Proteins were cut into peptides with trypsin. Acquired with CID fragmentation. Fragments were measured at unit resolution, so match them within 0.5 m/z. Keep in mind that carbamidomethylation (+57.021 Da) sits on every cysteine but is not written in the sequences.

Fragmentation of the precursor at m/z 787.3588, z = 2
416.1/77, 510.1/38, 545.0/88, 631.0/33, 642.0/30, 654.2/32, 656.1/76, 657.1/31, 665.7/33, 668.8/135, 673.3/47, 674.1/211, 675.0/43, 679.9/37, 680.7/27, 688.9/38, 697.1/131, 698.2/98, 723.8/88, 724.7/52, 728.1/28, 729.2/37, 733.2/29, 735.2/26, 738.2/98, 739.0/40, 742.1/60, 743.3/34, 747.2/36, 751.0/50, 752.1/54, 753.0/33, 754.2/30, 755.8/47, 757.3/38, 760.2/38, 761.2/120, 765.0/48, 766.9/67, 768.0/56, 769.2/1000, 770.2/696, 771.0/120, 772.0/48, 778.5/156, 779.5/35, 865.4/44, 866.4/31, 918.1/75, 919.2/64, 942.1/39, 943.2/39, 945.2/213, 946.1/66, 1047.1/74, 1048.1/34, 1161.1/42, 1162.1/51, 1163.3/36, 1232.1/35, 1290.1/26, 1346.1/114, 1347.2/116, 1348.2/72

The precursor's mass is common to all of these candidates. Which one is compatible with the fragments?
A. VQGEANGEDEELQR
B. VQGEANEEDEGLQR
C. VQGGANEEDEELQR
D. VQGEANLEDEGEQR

C: VQGGANEEDEELQR. Matched ions (b and y): 7 for A, 6 for B, 10 for C and 5 for D.

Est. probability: 99%
Peak labels: 674.1 (y5) | 1347.2 (y12 13C) | 1346.1 (y12) | 738.2 (y13^2) | 545.0 (y4) | 416.1 (y3) | 918.1 (y7) | 1047.1 (y8) | 675.0 (y5 13C) | 1161.1 (y9) | 510.1 (b6-17) | 1048.1 (y8 13C)